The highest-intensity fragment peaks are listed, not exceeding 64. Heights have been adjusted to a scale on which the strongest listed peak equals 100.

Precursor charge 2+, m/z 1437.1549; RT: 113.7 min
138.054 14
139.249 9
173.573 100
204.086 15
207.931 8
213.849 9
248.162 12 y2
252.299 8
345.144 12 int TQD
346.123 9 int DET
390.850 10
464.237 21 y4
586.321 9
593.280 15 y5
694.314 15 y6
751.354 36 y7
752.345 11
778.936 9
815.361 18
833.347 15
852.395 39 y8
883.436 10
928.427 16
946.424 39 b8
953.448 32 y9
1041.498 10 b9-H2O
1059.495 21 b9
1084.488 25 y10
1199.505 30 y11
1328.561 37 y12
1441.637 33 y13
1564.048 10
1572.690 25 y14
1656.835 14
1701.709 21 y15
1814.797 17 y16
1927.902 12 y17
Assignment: LIDETQDMLLEMLEDMTTGTESETK
Assignment confidence: 99%
Also possible: none in contention
Modified residues: none
Molecular formula: C118H197N27O49S3
Theoretical neutral mass: 2872.2916 Da
Mass error: +1.3 ppm
Share of listed intensity explained: 62%
Residues whose order the peaks leave open: L1-M8, S22-E23, T24-K25

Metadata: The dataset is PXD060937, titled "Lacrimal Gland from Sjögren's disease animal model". The sample under study is from Mus musculus. Sample details: material: lacrimal gland; strain: BALB/c; health: healthy control; time: 38 weeks of age; extract: urea lysate, S-Trap tryptic digest. Proteins were cut into peptides with trypsin. Fragmentation by HCD; spectra measured on Orbitrap Fusion ETD.